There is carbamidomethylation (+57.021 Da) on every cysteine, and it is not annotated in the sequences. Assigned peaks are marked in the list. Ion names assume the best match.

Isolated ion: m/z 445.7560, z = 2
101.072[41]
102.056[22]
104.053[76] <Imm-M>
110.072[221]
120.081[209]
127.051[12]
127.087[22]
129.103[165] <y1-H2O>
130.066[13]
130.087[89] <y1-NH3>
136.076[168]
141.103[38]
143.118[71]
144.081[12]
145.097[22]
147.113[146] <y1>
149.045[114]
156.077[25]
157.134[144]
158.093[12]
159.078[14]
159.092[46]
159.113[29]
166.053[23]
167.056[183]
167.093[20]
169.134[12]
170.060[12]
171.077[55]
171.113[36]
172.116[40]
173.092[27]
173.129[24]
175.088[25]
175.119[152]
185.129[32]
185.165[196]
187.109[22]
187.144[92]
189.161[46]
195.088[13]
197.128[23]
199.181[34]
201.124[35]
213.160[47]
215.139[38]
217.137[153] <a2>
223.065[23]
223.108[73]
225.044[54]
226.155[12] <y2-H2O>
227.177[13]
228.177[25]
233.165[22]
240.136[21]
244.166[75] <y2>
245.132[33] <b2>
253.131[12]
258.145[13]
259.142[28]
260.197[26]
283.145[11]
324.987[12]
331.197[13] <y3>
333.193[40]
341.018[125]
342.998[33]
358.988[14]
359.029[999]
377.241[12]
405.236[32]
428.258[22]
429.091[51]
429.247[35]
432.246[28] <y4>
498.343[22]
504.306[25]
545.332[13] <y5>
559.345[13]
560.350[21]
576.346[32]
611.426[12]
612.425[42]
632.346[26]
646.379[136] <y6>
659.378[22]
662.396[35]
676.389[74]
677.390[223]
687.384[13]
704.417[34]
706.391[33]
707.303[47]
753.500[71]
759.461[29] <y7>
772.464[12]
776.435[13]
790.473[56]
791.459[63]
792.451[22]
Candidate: MLTLTSPK [fairly confident, 90%]
Elemental formula: C39H71N9O12S | Calculated mass: 889.4943 Da | Precursor mass error: +3.5 ppm | Matched intensity: 16% | Cleavage: one end was not made by the enzyme

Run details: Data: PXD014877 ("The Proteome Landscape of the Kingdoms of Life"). Conditions of this sample: organism: Gallus gallus; fraction: high-pH fraction 7. Peptides were generated by digestion with trypsin. Measured on Q Exactive (HCD).